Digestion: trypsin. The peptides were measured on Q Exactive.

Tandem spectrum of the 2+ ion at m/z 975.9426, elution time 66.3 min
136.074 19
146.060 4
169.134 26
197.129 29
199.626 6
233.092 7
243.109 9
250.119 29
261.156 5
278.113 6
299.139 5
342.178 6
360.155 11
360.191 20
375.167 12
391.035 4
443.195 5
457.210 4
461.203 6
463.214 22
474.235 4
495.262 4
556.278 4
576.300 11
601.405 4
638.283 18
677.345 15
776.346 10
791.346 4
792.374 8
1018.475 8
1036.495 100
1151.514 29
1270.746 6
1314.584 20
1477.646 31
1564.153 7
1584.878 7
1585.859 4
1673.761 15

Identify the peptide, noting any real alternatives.
NYPVYYDPFDTISDNK
Certainty: 0.99
Also possible: none close

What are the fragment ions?
136.074 immonium Y | 169.134 int PV-CO | 197.129 int PV | 250.119 a2 | 261.156 y2 | 278.113 b2 | 360.155 int DPF | 360.191 int YPV | 375.167 b3 | 457.210 b4-NH3 | 461.203 int PFDT | 463.214 y4 | 474.235 b4 | 576.300 y5 | 638.283 int PVYYD | 677.345 y6 | 792.374 y7 | 1018.475 y9-H2O | 1036.495 y9 | 1151.514 y10 | 1314.584 y11 | 1477.646 y12 | 1673.761 y14